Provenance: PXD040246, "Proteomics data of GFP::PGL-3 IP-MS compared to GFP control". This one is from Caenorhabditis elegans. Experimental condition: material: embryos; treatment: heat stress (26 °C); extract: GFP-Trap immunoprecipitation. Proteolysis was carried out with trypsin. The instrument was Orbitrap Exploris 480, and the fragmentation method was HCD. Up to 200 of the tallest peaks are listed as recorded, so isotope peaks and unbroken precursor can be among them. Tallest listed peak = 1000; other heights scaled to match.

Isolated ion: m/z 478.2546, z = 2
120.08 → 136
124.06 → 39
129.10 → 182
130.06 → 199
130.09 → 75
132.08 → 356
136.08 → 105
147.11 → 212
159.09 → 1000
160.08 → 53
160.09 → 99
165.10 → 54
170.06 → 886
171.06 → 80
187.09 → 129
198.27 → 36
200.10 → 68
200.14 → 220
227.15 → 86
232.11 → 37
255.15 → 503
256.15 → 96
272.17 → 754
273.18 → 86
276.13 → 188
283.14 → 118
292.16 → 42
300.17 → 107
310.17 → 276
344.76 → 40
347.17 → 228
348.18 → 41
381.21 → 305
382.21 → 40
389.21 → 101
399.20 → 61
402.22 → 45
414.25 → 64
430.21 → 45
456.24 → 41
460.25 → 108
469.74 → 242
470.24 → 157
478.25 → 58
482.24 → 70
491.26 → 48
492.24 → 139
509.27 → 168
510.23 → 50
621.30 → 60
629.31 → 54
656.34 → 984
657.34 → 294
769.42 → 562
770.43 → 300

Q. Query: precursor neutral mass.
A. Using (m/z − 1.00728) × 2, the mass is 954.495 Da.

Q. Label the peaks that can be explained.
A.
ion	m/z
immonium F	120.08
y1-H2O	129.10
y1-NH3	130.09
immonium Y	136.08
y1	147.11
immonium W	159.09
immonium W 13C	160.09
int. QA	200.10
a2	272.17
a2 13C	273.18
int. FQ	276.13
y2-H2O	292.16
b2	300.17
y2	310.17
int. FQA	347.17
int. FQA 13C	348.18
y3	381.21
y3 13C	382.21
int. LFQ	389.21
int. LFQA	460.25
precursor-NH3²⁺	469.74
precursor-NH3²⁺ 13C	470.24
y4-H2O	491.26
y4-NH3	492.24
y4	509.27
int. FQAY	510.23
b5-NH3	629.31
y5	656.34
y5 13C	657.34
y6	769.42
y6 13C	770.43

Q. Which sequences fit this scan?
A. WLFQAYK
Estimated confidence: very high, 99%
Lower-ranked matches: none in contention

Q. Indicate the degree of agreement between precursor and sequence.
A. The calculated m/z equals 478.2554; accordingly, the error equals -1.8 ppm.

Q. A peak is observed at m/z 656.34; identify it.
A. You are looking at y5 at m/z 656.34, which corresponds to the last 5 residues (FQAYK), charge 1+.